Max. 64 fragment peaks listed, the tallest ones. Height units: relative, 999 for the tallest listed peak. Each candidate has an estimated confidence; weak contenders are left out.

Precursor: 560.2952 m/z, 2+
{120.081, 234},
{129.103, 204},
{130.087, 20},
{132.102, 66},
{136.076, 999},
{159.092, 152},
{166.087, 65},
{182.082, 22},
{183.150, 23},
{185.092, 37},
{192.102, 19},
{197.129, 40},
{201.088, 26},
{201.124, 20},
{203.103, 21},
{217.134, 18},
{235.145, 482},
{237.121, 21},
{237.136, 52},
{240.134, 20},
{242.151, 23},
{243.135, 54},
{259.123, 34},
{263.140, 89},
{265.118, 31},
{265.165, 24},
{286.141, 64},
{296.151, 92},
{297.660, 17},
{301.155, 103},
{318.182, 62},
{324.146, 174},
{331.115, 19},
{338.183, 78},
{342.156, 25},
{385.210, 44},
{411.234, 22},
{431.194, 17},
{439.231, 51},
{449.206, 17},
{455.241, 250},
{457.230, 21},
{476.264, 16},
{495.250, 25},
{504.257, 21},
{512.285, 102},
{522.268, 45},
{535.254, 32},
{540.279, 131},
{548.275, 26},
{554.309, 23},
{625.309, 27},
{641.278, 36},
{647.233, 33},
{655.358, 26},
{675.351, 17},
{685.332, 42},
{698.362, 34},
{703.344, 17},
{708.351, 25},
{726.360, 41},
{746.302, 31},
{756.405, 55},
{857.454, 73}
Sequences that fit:
  VYTTTVHWL (0.99)
Mods: none
Calculated monoisotopic mass: 1118.5760 Da
Share of listed intensity explained: 60%
Cleavages seen: 7 of 8
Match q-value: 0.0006
Source protein: Pre-mRNA-processing-splicing factor 8 (PRPF8, Q6P2Q9)
Fragment assignments: y1 = 132.102; y2 = 318.182; y3 = 455.241; y4 = 554.309; y5 = 655.358; y6 = 756.405; y7 = 857.454; b2 = 263.140; b5-H2O = 548.275; a2 = 235.145; int(TT-H2O) = 185.092; int(TV) = 201.124; int(TT) = 203.103; int(VH) = 237.136; int(YT) = 265.118; int(HW-CO) = 296.151; int(HW) = 324.146; int(TVH) = 338.183; int(TTVH) = 439.231; imm Y = 136.076; imm W = 159.092

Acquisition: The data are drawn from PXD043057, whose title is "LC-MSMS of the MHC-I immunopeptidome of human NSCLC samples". This sample is of Homo sapiens origin. Protease treatment was omitted before the peptides were measured. Spectra were acquired on orbitrap.